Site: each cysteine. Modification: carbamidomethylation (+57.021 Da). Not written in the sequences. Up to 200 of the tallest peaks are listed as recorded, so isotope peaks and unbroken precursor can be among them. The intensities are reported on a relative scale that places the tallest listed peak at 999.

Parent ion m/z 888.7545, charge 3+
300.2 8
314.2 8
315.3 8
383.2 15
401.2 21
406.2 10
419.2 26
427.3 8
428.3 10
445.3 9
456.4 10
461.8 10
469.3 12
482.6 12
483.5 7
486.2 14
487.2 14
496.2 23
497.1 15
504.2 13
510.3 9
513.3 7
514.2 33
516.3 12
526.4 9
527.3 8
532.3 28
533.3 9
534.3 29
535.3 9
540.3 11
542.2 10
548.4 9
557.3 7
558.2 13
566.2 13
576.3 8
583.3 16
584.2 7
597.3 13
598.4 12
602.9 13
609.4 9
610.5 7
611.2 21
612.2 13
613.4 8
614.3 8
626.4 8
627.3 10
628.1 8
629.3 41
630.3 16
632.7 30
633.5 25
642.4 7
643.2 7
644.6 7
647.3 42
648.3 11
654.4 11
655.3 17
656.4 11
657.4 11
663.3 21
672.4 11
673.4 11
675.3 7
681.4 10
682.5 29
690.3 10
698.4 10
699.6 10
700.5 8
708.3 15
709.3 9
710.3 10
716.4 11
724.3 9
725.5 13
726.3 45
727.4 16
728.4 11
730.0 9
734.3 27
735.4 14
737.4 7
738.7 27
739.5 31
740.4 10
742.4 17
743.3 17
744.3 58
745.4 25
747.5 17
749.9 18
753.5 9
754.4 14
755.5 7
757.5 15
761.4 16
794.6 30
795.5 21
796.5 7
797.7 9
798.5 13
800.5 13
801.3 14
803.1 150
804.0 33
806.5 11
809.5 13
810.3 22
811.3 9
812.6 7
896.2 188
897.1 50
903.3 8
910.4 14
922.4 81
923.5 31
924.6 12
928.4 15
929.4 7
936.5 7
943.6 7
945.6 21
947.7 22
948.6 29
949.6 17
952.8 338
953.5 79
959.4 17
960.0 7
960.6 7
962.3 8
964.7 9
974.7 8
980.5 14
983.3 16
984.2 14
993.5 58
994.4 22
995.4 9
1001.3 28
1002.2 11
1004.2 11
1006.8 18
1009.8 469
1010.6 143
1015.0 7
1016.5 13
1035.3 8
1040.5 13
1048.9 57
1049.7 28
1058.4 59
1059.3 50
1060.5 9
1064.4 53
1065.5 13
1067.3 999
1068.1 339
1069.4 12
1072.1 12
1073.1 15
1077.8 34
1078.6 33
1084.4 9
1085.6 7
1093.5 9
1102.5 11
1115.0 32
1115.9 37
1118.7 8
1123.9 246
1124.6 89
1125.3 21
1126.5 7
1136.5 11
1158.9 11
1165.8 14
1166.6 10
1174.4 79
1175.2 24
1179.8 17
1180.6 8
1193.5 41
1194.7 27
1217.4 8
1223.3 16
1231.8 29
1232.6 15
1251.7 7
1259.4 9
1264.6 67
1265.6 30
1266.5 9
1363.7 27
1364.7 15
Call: SDDTLDNLADQLVAEAAGMAESSGRK (confidence 0.99)
Formula: C107H178N32O45S; Calculated monoisotopic mass: 2663.2345 Da; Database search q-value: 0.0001
Fragment assignments: y5 (534.3), y6 (663.3), y7 (734.3), y9 (922.4), y10 (993.5), y11 (1064.4), y12 (1193.5), y13 (1264.6), y13^2 (632.7), y14 (1363.7), y14^2 (682.5), y16^2 (803.1), y18^2 (896.2), y19^2 (952.8), y20^2 (1009.8), y21^2 (1067.3), y22^2 (1123.9), b4 (419.2), b5 (532.3), b6 (647.3), b4-18 (401.2), b5-18 (514.2), b7-17 (744.3), b5 isotope (533.3), y5 isotope (535.3), b6 isotope (648.3), y7 isotope (735.4), b7-17 isotope (745.4), y9 isotope (923.5), y10 isotope (994.4), y11 isotope (1065.5), y12 isotope (1194.7), y13 isotope (1265.6), y14 isotope (1364.7)

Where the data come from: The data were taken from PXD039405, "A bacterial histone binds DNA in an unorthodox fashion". Sample conditions: organism: Bdellovibrio bacteriovorus; material: cells; extract: sucrose gradient top fraction (soluble cytosolic proteins); method: LTQ Orbitrap Velos, CID, 120 min stepped gradient. Peptides were produced with trypsin as the protease. How were the ions fragmented? By CID. Fragments were measured at unit resolution, so match them within 0.5 m/z.